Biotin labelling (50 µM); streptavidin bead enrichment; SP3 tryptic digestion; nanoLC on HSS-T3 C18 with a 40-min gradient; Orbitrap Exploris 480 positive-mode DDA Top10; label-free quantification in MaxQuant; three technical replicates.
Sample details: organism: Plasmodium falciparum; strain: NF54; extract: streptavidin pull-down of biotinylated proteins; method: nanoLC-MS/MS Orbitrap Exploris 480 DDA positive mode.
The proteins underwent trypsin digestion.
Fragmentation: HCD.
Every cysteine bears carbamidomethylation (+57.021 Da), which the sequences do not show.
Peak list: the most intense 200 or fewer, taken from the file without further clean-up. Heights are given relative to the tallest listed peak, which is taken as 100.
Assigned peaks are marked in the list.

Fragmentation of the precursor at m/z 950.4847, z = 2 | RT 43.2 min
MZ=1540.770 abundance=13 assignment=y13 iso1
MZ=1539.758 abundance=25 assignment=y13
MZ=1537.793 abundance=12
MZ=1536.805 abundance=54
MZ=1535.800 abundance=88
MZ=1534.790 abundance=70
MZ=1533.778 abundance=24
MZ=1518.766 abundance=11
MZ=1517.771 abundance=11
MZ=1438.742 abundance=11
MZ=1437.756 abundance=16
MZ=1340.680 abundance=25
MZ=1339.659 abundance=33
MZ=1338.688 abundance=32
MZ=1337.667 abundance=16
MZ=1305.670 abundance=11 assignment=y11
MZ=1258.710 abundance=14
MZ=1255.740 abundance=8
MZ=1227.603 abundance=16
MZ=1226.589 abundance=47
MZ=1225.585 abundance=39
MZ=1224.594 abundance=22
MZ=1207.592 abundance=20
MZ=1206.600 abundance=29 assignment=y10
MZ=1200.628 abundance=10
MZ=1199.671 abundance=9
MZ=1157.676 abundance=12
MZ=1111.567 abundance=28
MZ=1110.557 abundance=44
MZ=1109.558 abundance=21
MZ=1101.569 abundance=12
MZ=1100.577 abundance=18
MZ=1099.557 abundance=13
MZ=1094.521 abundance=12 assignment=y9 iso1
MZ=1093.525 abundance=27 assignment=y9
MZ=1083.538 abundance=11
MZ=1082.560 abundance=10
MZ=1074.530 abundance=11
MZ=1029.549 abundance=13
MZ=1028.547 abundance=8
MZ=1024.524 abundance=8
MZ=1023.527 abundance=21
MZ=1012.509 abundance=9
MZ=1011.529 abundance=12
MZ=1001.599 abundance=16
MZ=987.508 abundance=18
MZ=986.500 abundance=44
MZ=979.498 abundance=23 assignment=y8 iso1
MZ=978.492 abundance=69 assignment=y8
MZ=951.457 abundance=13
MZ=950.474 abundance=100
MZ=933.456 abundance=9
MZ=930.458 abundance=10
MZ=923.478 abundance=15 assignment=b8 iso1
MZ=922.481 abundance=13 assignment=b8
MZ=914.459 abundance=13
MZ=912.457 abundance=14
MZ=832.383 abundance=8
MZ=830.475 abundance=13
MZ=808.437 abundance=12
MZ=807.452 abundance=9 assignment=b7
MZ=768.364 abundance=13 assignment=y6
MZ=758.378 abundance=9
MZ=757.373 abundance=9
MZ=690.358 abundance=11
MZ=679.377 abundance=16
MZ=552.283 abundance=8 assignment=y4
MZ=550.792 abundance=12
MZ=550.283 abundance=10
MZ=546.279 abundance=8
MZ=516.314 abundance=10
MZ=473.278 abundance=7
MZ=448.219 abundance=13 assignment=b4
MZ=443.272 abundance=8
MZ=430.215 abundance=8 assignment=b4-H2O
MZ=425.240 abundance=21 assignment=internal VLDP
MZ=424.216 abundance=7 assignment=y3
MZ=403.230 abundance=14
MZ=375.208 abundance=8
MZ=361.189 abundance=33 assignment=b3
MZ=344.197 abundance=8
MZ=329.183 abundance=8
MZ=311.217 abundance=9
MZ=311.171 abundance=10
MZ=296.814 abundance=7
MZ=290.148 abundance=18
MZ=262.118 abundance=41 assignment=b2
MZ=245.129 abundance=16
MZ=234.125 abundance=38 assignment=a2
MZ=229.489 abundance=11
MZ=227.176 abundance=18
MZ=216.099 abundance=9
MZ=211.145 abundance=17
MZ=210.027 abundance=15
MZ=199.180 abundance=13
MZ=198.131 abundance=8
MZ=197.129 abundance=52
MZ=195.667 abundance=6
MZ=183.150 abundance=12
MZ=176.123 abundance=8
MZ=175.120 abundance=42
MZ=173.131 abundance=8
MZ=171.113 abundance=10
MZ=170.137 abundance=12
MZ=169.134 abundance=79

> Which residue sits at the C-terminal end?
That is lysine (K).

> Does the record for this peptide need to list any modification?
The answer is no.

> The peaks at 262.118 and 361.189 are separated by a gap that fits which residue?
The two peaks differ by 99.071; this matches valine (V), residue mass 99.068.

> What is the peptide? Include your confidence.
NFVSFVLDPLSEQNYK
Confidence: 0.99